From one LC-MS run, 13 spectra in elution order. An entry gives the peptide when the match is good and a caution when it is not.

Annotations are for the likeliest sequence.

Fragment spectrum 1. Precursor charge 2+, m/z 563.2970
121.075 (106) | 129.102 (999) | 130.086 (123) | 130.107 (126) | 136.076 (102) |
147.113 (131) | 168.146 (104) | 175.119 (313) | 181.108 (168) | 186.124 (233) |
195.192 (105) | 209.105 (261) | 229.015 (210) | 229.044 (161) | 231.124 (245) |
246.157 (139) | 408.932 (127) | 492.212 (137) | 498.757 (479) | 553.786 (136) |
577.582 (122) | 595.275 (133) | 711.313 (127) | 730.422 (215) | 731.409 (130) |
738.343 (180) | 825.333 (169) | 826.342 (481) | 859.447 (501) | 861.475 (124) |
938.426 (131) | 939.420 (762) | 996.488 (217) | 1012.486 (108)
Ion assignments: -
Top hit: unidentified

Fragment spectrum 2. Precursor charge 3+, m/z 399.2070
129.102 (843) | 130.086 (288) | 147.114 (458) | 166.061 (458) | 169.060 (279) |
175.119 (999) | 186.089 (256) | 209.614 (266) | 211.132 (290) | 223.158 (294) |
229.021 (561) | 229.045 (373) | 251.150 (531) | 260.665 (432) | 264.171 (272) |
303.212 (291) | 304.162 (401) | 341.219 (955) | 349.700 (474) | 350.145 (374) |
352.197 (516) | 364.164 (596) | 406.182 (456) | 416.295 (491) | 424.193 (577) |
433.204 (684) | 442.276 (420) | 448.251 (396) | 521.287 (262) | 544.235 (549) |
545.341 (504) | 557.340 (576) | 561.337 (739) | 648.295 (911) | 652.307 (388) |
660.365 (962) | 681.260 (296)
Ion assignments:
- y1, 175.119
- a2, 223.158
- b2, 251.150
- y2, 304.162
- b3, 352.197
- y3, 433.204
- y4-17, 544.235
- y5, 648.295
Top hit: IHTPVSQEER (0.95)

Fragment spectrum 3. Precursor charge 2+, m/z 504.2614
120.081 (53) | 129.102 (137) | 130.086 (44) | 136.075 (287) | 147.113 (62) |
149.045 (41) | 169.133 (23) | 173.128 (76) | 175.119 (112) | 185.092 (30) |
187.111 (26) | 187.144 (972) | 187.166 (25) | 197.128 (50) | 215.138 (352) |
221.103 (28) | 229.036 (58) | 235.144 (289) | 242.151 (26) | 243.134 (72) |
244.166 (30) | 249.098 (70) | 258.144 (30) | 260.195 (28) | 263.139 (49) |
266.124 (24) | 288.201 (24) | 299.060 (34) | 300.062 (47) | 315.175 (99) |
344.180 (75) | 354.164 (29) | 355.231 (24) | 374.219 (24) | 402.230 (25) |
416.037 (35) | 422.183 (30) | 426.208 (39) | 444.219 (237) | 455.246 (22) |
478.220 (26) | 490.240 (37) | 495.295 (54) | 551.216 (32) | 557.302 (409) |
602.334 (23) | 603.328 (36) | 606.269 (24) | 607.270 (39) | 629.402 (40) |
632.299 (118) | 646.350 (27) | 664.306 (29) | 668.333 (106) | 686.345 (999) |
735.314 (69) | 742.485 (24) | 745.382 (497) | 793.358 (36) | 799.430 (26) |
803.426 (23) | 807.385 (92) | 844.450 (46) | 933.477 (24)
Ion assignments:
- immonium Y, 136.075
- y1, 175.119
- a2, 235.144
- b2, 263.139
- y5, 632.299
- y6, 745.382
- y7, 844.450
Top hit: YVLEEAQR (0.75)

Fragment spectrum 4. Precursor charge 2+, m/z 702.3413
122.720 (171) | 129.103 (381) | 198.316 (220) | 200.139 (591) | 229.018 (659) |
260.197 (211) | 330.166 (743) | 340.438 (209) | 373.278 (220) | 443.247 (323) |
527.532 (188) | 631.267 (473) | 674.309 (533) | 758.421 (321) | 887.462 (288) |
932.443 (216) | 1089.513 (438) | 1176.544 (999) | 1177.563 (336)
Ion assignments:
- a2, 200.139
- y7, 758.421
- y8, 887.462
- y10, 1089.513
- y11, 1176.544
Top hit: NLSSDEATNPISR (0.90)

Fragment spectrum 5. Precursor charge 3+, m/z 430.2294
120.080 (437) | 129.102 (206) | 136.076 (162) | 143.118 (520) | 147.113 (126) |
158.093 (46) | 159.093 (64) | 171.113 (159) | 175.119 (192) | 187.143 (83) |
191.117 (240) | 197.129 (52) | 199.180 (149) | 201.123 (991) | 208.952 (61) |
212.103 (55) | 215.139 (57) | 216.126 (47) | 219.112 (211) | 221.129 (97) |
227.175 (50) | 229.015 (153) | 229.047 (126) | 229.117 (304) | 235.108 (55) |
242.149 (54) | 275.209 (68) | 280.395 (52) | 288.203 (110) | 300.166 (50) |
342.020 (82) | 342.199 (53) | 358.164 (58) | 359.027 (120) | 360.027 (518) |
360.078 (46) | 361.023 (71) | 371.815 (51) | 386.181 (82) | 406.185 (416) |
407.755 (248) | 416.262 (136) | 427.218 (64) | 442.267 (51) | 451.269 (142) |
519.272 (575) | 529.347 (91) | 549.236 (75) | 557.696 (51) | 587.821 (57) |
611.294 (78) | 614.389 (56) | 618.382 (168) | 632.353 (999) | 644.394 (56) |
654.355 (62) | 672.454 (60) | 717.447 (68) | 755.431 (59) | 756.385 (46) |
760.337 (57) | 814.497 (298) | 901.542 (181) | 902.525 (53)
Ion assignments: -
Top hit: unknown

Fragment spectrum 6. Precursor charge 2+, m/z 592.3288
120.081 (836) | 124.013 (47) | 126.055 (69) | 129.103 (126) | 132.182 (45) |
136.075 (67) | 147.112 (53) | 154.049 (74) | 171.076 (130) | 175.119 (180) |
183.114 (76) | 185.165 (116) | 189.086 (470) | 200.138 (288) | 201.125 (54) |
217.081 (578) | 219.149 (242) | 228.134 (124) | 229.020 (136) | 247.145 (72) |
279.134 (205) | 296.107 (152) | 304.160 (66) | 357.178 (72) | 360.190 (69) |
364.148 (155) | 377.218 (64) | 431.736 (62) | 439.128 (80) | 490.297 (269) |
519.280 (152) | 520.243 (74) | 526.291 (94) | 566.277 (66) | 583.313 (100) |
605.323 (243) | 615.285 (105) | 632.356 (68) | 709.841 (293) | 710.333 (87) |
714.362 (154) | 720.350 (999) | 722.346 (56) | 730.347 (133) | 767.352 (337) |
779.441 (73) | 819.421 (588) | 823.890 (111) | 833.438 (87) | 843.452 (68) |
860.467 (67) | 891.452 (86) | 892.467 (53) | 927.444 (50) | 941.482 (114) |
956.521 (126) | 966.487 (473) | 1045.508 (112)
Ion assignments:
- y1-18, 129.103
- y1, 147.112
- a2, 200.138
- b2, 228.134
- y6, 526.291
- y7, 583.313
- y8, 730.347
- y9-64, 779.441
- y9, 843.452
- b9-17, 892.467
- y10, 956.521
Top hit: NIILM[Oxidation]GPPGAGK (0.85)
Likely co-fragmented peptide: SEFVDDITTR [z=2] - y1 175.119, b2 217.081, b3 364.148, y4 490.297, y5 605.323, y6 720.350, y7 819.421, y8 966.487

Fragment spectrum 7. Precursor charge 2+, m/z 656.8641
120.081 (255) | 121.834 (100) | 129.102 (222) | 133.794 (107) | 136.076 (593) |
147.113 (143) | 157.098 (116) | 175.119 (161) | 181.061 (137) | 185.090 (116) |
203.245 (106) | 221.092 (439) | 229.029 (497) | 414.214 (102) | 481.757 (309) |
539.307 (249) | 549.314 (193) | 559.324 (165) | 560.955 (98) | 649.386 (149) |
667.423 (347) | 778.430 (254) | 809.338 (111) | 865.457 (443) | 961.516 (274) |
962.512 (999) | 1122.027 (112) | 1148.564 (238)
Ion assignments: -
Top hit: no reliable match

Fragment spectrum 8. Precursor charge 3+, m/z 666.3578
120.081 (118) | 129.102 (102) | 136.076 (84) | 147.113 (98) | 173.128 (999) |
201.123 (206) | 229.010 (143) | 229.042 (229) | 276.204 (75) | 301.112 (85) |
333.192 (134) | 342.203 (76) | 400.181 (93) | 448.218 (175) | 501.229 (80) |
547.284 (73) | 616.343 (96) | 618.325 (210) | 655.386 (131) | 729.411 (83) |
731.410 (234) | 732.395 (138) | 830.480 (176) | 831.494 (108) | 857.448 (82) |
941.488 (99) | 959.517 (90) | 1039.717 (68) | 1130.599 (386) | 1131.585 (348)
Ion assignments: -
Top hit: unassigned
Some peaks fit a peptide that may have been co-isolated: TVGNEVIAVDWK [z=2] - y1 147.113, b2 201.123, y2 333.192, y3 448.218, b5 501.229, y4 547.284, y5 618.325, y6 731.410, y7 830.480, y8 959.517

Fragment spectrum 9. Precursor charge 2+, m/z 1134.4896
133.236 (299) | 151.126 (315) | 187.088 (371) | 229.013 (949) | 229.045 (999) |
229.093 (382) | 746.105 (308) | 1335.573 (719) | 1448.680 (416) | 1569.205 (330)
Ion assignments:
- b2, 229.093
- y11, 1335.573
- y12, 1448.680
Top hit: NNMETETLC[Carbamidomethyl]SDEDAQELLR (0.60)

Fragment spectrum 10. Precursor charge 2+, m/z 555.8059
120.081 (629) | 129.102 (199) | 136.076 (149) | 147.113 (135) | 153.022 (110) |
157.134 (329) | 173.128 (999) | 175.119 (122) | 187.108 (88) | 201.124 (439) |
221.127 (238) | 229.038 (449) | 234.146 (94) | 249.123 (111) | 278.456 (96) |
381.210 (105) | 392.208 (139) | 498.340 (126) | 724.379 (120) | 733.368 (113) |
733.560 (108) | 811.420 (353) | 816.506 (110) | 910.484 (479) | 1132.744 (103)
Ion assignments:
- immonium F, 120.081
- y1-18, 129.102
- y1, 147.113
- a2, 173.128
- VS internal, 187.108
- b2, 201.124
- y3, 381.210
- y6, 724.379
- y7, 811.420
- y8, 910.484
Top hit: SIVSTLESFK (0.90)

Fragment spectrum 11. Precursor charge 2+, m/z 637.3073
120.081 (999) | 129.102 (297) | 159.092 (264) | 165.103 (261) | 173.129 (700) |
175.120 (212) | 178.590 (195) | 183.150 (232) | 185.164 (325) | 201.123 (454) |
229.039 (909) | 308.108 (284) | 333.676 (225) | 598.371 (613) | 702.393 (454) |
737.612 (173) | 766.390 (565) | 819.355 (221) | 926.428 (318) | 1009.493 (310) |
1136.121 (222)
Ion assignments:
- immonium F, 120.081
- a2, 173.129
- y1, 175.120
- b2, 201.123
- y6-64, 702.393
- y6, 766.390
- y7, 926.428
- y8-64, 1009.493
Top hit: SIFC[Carbamidomethyl]PLM[Oxidation]SFR (0.80)

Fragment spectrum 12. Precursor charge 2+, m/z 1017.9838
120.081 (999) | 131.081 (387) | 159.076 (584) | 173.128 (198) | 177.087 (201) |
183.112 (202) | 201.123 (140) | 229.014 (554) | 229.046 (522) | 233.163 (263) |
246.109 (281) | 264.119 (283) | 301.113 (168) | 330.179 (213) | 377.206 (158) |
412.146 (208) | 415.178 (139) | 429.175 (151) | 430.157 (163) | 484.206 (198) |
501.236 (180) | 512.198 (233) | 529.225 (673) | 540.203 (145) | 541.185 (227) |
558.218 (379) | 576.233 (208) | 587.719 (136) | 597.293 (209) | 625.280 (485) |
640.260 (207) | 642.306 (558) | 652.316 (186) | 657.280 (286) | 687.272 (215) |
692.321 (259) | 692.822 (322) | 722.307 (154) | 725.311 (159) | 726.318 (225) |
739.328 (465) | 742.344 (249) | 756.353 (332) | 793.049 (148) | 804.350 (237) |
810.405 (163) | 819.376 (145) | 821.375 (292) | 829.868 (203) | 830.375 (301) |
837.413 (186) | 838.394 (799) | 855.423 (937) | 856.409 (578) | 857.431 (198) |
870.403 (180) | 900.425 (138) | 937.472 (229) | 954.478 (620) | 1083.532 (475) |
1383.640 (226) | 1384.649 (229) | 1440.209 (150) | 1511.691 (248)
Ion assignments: -
Top hit: no reliable match

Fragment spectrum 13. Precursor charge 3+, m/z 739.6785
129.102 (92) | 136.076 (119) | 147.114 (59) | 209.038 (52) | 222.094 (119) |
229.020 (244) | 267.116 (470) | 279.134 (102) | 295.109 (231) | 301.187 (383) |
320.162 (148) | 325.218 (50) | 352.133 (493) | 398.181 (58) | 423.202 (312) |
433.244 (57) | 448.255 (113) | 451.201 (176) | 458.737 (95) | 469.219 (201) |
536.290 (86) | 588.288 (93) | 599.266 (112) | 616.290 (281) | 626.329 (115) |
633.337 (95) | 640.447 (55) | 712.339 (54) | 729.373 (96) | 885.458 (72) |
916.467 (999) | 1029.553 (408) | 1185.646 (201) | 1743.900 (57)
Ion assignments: -
Top hit: unidentified

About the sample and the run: Origin (species): Homo sapiens. Sample details: material: frontal cortex; clinical group: Alzheimer's disease. Digestion was done with trypsin. Setup: Orbitrap Eclipse, HCD.